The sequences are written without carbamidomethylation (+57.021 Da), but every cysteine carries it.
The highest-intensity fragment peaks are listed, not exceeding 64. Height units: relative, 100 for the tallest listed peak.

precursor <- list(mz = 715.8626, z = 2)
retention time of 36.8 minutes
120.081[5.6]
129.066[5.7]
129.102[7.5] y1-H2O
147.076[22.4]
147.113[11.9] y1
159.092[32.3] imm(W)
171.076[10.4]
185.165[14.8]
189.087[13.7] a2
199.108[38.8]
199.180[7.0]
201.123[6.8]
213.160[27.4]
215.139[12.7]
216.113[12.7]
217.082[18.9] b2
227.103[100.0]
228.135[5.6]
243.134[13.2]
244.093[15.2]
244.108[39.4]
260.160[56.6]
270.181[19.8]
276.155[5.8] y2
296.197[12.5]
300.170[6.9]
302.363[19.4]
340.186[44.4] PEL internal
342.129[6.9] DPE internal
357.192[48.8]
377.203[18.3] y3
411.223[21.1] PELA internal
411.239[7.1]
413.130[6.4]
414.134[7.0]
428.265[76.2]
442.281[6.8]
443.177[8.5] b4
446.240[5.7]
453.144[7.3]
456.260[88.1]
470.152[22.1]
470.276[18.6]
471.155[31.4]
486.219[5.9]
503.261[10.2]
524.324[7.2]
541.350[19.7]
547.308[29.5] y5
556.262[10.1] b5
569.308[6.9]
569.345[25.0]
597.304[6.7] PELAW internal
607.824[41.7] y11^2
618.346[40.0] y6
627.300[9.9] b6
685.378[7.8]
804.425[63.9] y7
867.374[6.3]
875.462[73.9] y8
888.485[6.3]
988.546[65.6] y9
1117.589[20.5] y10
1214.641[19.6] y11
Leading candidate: TDPELAWAGLTEK - almost certain
Mods: none
Mass error: +1.2 ppm
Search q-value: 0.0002
From protein: Dihydrolipoyl dehydrogenase (lpdA, A0AAN5R582)
Position in protein: 353-365
Taxon: Legionella pneumophila
Order not shown by the fragments: T1-D2, G9-L10

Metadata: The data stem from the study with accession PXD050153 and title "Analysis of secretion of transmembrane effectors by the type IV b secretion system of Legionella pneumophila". Sample source (organism): Legionella pneumophila. The peptides result from digestion with trypsin. The peptide ions were fragmented by HCD; the mass spectrometer was Q Exactive.